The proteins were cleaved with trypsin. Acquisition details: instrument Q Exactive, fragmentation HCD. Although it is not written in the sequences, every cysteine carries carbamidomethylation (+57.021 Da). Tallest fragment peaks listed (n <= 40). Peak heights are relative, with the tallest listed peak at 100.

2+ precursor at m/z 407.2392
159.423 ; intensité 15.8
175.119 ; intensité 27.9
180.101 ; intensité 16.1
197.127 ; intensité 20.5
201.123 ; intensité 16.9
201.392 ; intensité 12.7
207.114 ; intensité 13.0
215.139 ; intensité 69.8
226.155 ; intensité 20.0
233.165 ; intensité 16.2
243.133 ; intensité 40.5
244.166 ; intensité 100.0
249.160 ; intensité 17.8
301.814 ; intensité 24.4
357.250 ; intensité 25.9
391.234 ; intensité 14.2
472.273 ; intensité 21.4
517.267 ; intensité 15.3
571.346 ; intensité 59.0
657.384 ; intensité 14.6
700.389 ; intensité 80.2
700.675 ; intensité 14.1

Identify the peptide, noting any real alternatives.
IEVDLPK [very strong, 99%]

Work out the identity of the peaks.
a2 215.14, y2-H2O 226.16, b2 243.13, y2 244.17, y3 357.25, y4 472.27, y5 571.35, y6 700.39